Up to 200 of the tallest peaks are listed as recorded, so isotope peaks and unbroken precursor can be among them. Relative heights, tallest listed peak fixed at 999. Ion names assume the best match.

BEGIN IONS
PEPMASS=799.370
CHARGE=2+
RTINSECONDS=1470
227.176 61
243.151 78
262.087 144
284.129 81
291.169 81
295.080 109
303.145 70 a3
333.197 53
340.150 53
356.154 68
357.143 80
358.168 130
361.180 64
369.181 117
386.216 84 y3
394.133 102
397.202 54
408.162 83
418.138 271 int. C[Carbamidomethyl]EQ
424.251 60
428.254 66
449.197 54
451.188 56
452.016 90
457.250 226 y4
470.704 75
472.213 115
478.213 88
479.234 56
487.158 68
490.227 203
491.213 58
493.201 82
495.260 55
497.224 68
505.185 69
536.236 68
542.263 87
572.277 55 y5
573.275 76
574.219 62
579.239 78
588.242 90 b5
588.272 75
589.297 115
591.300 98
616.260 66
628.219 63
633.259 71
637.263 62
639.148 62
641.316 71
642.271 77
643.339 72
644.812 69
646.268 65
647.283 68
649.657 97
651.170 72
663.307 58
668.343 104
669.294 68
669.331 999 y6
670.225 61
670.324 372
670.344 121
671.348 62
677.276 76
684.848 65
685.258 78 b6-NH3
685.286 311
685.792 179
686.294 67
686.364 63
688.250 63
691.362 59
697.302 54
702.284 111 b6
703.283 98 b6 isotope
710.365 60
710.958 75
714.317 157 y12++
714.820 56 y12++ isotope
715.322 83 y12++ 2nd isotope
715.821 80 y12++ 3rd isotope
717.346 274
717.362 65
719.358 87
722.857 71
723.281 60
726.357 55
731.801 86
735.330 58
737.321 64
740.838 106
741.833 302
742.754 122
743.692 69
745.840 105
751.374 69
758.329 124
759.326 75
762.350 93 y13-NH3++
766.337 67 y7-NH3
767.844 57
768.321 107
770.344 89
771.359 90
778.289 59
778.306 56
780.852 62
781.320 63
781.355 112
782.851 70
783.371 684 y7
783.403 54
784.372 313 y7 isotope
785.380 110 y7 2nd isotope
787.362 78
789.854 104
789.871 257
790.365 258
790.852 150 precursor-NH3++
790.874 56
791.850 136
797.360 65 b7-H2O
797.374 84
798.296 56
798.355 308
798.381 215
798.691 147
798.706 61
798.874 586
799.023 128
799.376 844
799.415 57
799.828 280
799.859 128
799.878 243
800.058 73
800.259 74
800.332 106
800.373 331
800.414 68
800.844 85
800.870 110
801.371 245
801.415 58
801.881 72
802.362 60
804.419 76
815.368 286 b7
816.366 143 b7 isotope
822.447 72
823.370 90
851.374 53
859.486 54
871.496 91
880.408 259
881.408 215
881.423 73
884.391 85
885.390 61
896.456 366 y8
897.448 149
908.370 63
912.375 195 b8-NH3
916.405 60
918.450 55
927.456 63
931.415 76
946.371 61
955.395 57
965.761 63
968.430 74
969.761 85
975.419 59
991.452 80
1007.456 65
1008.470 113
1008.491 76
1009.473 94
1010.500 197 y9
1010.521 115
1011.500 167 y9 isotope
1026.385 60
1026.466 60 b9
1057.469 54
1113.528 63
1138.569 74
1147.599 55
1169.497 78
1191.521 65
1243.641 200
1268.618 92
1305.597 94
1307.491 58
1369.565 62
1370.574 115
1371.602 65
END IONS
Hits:
1. GLC[Carbamidomethyl]EQNLNPDANPR, 99%
Modifications: carbamidomethylation on C3 | Formula: C64H104N22O24S | Theoretical neutral mass: 1596.7315 Da | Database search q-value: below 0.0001 | Measured neutral mass: 1596.725 Da

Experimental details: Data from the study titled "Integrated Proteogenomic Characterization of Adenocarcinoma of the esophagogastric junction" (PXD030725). Sampled organism(s): Homo sapiens. Experimental condition: material: esophagogastric junction tissue. The enzyme used for digestion was trypsin. Spectra from autoflex.